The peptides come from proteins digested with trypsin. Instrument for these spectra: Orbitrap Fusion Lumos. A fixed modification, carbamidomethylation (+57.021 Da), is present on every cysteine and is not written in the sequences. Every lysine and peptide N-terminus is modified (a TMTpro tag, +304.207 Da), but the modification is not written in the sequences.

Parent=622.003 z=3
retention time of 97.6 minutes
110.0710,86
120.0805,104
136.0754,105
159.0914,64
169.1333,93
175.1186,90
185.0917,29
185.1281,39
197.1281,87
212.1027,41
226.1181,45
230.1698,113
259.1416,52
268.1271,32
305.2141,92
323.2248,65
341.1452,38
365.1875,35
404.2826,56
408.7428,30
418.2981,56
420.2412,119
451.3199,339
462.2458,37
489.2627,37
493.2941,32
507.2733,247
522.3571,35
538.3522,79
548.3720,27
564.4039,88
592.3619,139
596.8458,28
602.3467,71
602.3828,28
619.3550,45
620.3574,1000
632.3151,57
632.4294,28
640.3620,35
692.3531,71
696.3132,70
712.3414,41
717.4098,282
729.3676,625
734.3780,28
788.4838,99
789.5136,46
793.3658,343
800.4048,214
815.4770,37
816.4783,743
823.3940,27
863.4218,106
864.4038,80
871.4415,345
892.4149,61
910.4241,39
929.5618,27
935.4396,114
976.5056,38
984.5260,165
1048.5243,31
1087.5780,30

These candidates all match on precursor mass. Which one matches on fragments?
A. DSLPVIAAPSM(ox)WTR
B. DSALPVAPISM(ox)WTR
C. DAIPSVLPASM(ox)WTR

A. Totals of matched b and y ions: 13 for A, 5 for B and 5 for C.

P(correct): 0.98
Identified fragments: W immonium 159.09, int. PV-CO 169.13, y(1) 175.12, int. PS 185.09, int. IA 185.13, int. PV 197.13, y(2)-NH3 259.14, tag ion 305.21, b(1) 420.24, y(3) 462.25, b(2)-H2O 489.26, b(2) 507.27, a(3) 592.36, b(3)-H2O 602.35, b(3) 620.36, y(5)-CH4SO 632.32, y(5) 696.31, b(4) 717.41, y(6)-CH4SO 729.37, a(5) 788.48, y(6) 793.37, y(7)-CH4SO 800.40, b(5) 816.48, y(7) 864.40, y(8)-CH4SO 871.44, b(6) 929.56, y(8) 935.44, y(9)-CH4SO 984.53, y(9) 1048.52